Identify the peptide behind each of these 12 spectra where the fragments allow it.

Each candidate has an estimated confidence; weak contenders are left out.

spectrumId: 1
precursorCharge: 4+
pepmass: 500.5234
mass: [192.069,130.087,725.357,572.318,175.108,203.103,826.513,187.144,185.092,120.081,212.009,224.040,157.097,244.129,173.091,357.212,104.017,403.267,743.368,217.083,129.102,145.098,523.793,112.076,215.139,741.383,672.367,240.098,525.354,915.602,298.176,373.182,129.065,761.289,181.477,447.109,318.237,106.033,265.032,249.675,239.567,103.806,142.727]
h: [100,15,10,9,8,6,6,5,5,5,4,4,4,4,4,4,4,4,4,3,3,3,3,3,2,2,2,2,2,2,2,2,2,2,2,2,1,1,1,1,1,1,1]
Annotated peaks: 403.267 y3 +TLR(+14.02) | 672.367 y6 +PGD | 523.793 y9 2+ +AFR | 572.318 y10 2+ +P | 743.368 b6 | 240.098 b2-H2O | 725.357 b6-H2O | 120.081 immonium F
Peptide matches:
- EQLRTDLPAFRPGDTLR(+14.02) (confidence 0.20)
- EQLRTDLPAFRPGD(+14.02)TLR (confidence 0.15)
These differ only in where the modification sits.

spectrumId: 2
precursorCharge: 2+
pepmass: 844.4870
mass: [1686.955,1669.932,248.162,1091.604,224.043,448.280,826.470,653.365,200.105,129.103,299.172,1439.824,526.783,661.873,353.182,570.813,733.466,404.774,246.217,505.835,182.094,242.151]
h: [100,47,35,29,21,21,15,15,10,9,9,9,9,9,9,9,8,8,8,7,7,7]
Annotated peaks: 248.162 y2 +TK | 448.280 y4 +TV | 826.470 y8 | 1091.604 y10 +HQ | 200.105 b2 +QA | 299.172 b3 +V | 570.813 b11 2+ | 1439.824 b14 +VTV | 129.103 y1-H2O | 182.094 b2-H2O | 353.182 b4-NH3 | 526.783 b10-NH3 2+ | 661.873 b13-H2O 2+ | 242.151 int. AVA
Peptide matches:
- QAVALLHQHAAVTVTK with an M+1 precursor (confidence 0.90)
Mods: none; Molecular formula: C75H127N23O21; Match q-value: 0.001; Stretches of unproven order: Q1-A2, A4-L6, H7-Q8, H9-A11, T13-V14, T15-K16

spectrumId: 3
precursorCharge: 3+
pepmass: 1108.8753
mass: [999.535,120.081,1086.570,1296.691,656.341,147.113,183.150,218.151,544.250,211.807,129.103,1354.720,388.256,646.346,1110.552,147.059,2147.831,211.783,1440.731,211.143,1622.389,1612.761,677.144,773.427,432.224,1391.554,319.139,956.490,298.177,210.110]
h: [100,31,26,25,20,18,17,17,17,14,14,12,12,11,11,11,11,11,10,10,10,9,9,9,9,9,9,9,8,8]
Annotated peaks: 147.113 y1 +K | 218.151 y2 +A | 388.256 y4 +AV | 646.346 y6 +EE | 999.535 y9 +PE[+14.0157]I | 1086.570 y10 +S | 1296.691 y12 +PL | 1440.731 y14 +SG | 773.427 b7 | 129.103 y1-H2O | 544.250 b5-NH3 | 656.341 b6-H2O | 183.150 int. PL-CO | 211.143 int. PL | 298.177 int. PLS | 319.139 int. GFN | 432.224 int. LGFN | 120.081 immonium F
Peptide matches:
- ELGFNLVGYGC[+71.0371]TTC[+71.0371]IGNSGPLSPE[+14.0157]IEEAVAK (confidence 0.35)

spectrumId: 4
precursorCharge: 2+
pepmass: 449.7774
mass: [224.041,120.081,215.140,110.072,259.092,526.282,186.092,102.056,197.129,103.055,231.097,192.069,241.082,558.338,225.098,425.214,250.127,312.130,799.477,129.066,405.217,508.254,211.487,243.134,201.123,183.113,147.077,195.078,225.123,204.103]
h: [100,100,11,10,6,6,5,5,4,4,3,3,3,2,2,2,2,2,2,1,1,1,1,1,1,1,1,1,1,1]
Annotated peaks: 558.338 y5 | 799.477 y8 +GAI
Peptide matches:
- VGAIAANIR(+14.02) (confidence 0.35)

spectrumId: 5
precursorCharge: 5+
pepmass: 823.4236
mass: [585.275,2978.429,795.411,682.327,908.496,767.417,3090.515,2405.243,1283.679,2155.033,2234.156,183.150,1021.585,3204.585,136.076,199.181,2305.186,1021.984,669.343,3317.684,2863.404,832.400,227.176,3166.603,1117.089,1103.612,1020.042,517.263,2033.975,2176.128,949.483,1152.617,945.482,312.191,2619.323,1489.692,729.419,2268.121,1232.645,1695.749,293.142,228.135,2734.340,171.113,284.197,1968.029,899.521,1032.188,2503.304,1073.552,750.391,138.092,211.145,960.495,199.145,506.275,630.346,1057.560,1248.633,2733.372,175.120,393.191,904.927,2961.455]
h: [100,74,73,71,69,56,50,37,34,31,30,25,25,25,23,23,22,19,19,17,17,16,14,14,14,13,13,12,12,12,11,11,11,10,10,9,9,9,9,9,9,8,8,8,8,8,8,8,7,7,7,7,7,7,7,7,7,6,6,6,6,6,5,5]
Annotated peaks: 175.120 y1 +R | 393.191 y3 +MS | 506.275 y4 +L | 669.343 y5 +Y | 832.400 y6 +Y | 945.482 y7 +L | 1073.552 y8 +Q | 1283.679 y10 +PI | 1968.029 y17 | 1020.042 y18 2+ +A | 2176.128 y19 +H | 1117.089 y20 2+ +G | 1152.617 y21 2+ +A | 2405.243 y22 +T | 2619.323 y24 +DV | 2734.340 y25 +D | 2863.404 y26 +E | 2978.429 y27 +D | 1489.692 y27 2+ | 3204.585 y29 +LI | 3317.684 y30 +L | 585.275 b6 | 293.142 b6 2+ | 682.327 b7 +P | 795.411 b8 +I | 908.496 b9 +L | 1021.585 b10 +L | 2961.455 y27-NH3 | 1232.645 b12-NH3 | 767.417 a8 | 183.150 int. PI-CO | 199.181 int. IL-CO | 211.145 int. PI | 227.176 int. IL | 136.076 immonium Y
Peptide matches:
- ARGDANPILLIDEDDVTAGHAASVGRVDPIQLYYLMSR with an M+1 precursor (confidence 0.99)
Mods: none; Molecular formula: C179H287N51O58S; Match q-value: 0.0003; Stretches of unproven order: A1-N6, D15-V16, A22-D28, P29-I30, M36-S37

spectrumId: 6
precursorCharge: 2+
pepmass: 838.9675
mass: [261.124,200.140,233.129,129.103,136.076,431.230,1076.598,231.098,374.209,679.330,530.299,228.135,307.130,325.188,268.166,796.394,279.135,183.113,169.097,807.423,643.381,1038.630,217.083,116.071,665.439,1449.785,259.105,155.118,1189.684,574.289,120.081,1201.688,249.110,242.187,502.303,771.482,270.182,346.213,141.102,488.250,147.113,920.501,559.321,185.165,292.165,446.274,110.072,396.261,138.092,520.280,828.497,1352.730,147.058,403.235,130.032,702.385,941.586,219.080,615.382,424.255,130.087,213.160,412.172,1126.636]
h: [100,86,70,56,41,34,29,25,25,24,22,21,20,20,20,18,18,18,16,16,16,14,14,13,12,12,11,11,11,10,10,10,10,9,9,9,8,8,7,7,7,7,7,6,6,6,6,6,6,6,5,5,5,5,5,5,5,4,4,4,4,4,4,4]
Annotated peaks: 249.110 y2 +E(+14.02)S | 412.172 y3 +Y | 679.330 y6 +PAV | 807.423 y7 +K | 920.501 y8 +L | 1076.598 y10 +GV | 1189.684 y11 +I | 1352.730 y12 +Y | 1449.785 y13 +P | 228.135 b2 +NL | 325.188 b3 +P | 488.250 b4 +Y | 231.098 y2-H2O | 200.140 a2 | 268.166 int. PAV | 270.182 int. IGV | 374.209 int. LPY | 396.261 int. KPAV | 431.230 int. PYIG | 530.299 int. PYIGV | 574.289 int. PAVYE(+14.02) | 643.381 int. PYIGVL | 136.076 immonium Y
Peptide matches:
- NLPYIGVLKPAVYE(+14.02)S (confidence 0.90)
Mods: methylation on E14; Molecular formula: C80H125N17O22; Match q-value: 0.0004; Stretches of unproven order: N1-L2, G6-V7, P10-V12, E14-S15

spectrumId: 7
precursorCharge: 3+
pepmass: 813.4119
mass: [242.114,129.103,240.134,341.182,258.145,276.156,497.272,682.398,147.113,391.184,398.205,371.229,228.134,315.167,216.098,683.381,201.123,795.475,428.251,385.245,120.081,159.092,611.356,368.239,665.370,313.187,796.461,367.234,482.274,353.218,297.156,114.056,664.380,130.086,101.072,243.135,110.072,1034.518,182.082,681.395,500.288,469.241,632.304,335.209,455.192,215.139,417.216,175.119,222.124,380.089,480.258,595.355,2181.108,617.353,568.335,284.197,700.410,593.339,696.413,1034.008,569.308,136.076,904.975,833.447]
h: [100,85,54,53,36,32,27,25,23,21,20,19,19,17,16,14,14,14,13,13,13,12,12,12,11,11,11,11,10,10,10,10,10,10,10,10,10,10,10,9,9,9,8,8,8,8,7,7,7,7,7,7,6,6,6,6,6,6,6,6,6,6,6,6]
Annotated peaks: 147.113 y1 +K | 276.156 y2 +E | 391.184 y3 +D | 617.353 y5 +LI | 1034.518 y17 2+ | 2181.108 y18 +L | 258.145 b2 +EK | 371.229 b3 +L | 129.103 y1-H2O | 130.086 y1-NH3 | 240.134 b2-H2O | 353.218 b3-H2O | 101.072 immonium Q | 110.072 immonium H
Peptide matches:
- EKLEEIQETLN(+0.98)HQLDLIDEK (confidence 0.40)
- EKLEEIQETLNHQ(+0.98)LDLIDEK (confidence 0.15)
- EKLEEIQ(+0.98)ETLNHQLDLIDEK (confidence 0.15)
- EKLEEIQETLNHQLDLIDEK with an M+1 precursor (confidence 0.10)

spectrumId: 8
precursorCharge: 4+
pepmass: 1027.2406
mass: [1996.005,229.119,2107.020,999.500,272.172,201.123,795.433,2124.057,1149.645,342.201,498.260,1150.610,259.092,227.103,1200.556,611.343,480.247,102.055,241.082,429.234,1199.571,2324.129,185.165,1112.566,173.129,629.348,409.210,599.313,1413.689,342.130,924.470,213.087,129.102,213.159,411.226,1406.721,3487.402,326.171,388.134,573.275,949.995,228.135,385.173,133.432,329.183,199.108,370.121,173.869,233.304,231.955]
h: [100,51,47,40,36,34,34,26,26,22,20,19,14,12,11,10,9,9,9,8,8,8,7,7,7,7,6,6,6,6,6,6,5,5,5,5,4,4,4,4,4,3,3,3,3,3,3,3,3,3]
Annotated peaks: 272.172 y2 +PR | 498.260 y4 +PE | 599.313 y5 +T | 795.433 y7 +PV | 924.470 y8 +E | 1149.645 y10 +PK | 1406.721 y12 +EQ | 1996.005 y17 | 2124.057 y18 +Q | 229.119 b2 +DL | 342.201 b3 +I | 429.234 b4 +S | 629.348 b6 +SL | 2107.020 y18-NH3 | 411.226 b4-H2O | 611.343 b6-H2O | 201.123 a2 | 199.108 int. TP | 227.103 int. PE | 228.135 int. VQ | 241.082 int. EE-H2O | 259.092 int. EE | 326.171 int. PEV | 329.183 int. TVQ | 370.121 int. EEE-H2O | 388.134 int. EEE | 102.055 immonium E
Peptide matches:
- DLISSLM(+15.99)NSESAEEEETVQPEVTYEQPKEPVTPEPR with an M+2 precursor (confidence 0.80)
- DLISSLM(+15.99)N(+0.98)SESAEEEETVQPEVTYEQPKEPVTPEPR with an M+1 precursor (confidence 0.05)
The extra dalton could be deamidation or an isotope peak.

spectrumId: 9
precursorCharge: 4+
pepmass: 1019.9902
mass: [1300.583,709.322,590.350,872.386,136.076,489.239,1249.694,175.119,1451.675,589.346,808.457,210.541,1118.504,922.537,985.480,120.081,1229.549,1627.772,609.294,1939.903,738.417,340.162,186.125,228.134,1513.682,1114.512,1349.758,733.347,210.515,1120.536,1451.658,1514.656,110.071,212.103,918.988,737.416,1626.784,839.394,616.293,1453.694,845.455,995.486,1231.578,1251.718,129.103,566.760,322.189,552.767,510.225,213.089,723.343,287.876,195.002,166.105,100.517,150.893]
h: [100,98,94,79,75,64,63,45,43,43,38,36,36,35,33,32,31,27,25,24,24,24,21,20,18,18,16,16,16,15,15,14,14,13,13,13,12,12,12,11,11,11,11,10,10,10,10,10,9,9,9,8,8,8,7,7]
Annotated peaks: none made
Peptide matches: no peptide assigned

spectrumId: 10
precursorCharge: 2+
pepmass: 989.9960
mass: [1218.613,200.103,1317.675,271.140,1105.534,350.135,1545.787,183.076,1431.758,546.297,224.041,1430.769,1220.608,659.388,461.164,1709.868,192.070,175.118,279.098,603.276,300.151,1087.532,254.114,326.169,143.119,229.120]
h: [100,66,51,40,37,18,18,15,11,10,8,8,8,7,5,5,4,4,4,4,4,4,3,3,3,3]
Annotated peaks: 175.118 y1 +R | 546.297 y6 | 659.388 y7 +L | 1105.534 y11 | 1218.613 y12 +L | 1317.675 y13 +V | 1430.769 y14 +L | 1545.787 y15 +D | 200.103 b2 +AQ | 271.140 b3 +A | 1087.532 y11-H2O | 183.076 b2-NH3 | 254.114 b3-NH3 | 229.120 int. DL | 279.098 int. YD | 350.135 int. AYD
Peptide matches:
- AQAYDLVLN(-17.03)GYELGGGSIR (confidence 0.70)

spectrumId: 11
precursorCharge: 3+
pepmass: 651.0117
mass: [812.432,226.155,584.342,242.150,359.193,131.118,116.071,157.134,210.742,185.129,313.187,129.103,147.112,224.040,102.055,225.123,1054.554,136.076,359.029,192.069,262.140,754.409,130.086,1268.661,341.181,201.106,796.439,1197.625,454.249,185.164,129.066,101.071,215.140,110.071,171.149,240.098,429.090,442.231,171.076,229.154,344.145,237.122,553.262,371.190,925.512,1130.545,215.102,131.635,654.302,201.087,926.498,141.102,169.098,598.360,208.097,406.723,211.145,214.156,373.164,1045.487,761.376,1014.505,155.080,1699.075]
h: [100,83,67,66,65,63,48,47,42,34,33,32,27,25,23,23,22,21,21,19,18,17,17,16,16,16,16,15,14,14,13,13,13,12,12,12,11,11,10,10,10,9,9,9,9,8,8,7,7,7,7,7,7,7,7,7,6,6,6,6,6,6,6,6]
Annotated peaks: none made
Peptide matches: none found

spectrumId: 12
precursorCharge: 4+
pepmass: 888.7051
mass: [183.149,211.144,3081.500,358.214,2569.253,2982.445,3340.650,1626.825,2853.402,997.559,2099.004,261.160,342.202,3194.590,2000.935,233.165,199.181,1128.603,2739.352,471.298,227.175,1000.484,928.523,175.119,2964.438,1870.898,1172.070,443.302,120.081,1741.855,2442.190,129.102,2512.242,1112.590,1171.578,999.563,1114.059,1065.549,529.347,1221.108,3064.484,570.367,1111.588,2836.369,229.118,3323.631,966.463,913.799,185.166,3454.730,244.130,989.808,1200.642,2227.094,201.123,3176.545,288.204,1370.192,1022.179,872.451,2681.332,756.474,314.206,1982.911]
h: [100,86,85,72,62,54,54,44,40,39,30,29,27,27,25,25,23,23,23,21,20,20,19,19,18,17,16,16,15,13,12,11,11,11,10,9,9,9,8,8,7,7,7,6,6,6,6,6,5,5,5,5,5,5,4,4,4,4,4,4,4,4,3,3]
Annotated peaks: 175.119 y1 +R | 288.204 y2 +L | 997.559 y7 | 1112.590 y8 +D | 1626.825 y13 | 1741.855 y14 +D | 1870.898 y15 +E | 1000.484 y16 2+ +E | 2099.004 y17 +V | 2227.094 y18 +K | 1114.059 y18 2+ | 1171.578 y19 2+ +D | 1221.108 y20 2+ +V | 2512.242 y21 +A | 2569.253 y22 +G | 2739.352 y24 +GL | 1370.192 y24 2+ | 913.799 y24 3+ | 2853.402 y25 +N | 2982.445 y26 +E | 3081.500 y27 +V | 3194.590 y28 +I | 1065.549 y28 3+ | 3454.730 y30 +LF | 211.144 b2 +PL | 358.214 b3 +F | 471.298 b4 +I | 570.367 b5 +V | 1982.911 y16-NH3 | 2836.369 y25-NH3 | 2964.438 y26-H2O | 3064.484 y27-NH3 | 3323.631 y29-H2O | 183.149 a2 | 443.302 a4 | 201.123 int. VE-CO | 229.118 int. VE | 233.165 int. LF-CO | 244.130 int. DK | 261.160 int. LF | 342.202 int. IVE | 120.081 immonium F | 1172.070 y19 2+ M+1
Peptide matches:
- PLFIVENGLGAVDKVEEDGTIQDDYRINYLR (confidence 0.90)
Mods: none; Molecular formula: C158H247N41O52; Stretches of unproven order: G8-L9, G19-D23, Y25-Y29

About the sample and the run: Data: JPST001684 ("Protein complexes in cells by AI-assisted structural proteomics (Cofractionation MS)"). The sample originates from Bacillus subtilis subsp. subtilis str. 168. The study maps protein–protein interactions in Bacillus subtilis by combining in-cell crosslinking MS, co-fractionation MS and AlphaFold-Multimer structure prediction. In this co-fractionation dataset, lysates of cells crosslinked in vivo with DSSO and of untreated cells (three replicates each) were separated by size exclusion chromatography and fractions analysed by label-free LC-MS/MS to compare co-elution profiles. The peptides result from digestion with trypsin. Instrument used: Q Exactive.